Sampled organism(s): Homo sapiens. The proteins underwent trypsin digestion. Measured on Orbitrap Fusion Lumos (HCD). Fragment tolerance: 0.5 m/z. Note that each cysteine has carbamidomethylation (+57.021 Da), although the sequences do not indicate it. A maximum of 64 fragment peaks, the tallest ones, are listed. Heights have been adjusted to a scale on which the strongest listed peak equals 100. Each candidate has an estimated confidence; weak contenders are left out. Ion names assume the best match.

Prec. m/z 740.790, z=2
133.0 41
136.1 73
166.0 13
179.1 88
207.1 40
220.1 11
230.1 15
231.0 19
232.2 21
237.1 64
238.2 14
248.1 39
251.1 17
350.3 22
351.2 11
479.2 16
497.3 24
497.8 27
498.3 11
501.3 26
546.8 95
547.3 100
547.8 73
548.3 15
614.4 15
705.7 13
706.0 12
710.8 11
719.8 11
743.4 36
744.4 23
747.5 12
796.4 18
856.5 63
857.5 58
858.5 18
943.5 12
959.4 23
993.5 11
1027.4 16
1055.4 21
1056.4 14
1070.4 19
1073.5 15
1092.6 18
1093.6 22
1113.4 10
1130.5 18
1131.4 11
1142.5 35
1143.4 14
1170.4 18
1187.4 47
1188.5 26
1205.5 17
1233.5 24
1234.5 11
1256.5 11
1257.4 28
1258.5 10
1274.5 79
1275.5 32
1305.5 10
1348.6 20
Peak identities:
133.0: y1+
136.1: imm. Y
179.1: a1+
207.1: b1+
230.1: y2-H2O+
231.0: y2-NH3+
248.1: y2+
351.2: b3+
796.4: y6+
959.4: y7+
1055.4: y8-H2O+
1070.4: b9+
1073.5: y8+
1113.4: y9-NH3+
1130.5: y9+
1131.4: y9+ 13C
1170.4: y10-NH3+
1187.4: y10+
1188.5: y10+ 13C
1205.5: a10+
1233.5: b10+
1234.5: b10+ 13C
1256.5: y11-H2O+
1257.4: y11-NH3+
1258.5: y11-NH3+ 13C
1274.5: y11+
1275.5: y11+ 13C
1348.6: b11+
Proposed peptide: [Carbamyl]-YSGGNYRDNYDN, 0.90
Chemical formula: C61H81N19O25; Calculated monoisotopic mass: 1479.5651 Da; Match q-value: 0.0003; Source protein: RNA-binding protein 3 (RBM3, P98179); Measured neutral mass: 1479.565 Da; Order taken from the database: R7-N9